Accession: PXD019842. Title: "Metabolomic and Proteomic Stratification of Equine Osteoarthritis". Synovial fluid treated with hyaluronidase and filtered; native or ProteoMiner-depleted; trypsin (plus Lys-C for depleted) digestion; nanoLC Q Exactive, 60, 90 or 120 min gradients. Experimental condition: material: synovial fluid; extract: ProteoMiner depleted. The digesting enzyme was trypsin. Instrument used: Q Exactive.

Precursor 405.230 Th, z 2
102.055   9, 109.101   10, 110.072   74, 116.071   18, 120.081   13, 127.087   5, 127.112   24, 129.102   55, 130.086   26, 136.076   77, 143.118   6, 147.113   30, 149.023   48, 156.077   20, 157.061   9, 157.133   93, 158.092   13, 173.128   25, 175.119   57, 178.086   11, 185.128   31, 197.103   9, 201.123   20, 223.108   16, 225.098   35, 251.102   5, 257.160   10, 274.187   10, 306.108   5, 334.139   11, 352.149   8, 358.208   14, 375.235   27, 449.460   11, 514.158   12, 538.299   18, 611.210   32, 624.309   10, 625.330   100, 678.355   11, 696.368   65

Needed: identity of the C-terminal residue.
Arginine, written R.

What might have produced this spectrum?
LASYTVR, almost certain

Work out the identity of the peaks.
625.330 (y5), 157.133 (a2), 136.076 (imm(Y)), 696.368 (y6), 175.119 (y1), 185.128 (b2), 375.235 (y3), 173.128 (internal TV-CO), 201.123 (internal TV), 538.299 (y4), 223.108 (internal SY-CO), 358.208 (y3-NH3), 158.092 (y1-NH3), 678.355 (y6-H2O), 334.139 (internal SYT-H2O), 274.187 (y2), 257.160 (y2-NH3), 352.149 (internal SYT), 251.102 (internal SY)

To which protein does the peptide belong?
Sushi, nidogen and EGF-like domain-containing protein 1 (SNED1, F6RXB8), residues 1163 to 1169.

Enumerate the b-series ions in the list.
b2.

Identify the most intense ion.
You are looking at y5 at m/z 625.330, which corresponds to the last 5 residues (SYTVR), charge 1+.

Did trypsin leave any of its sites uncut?
Zero.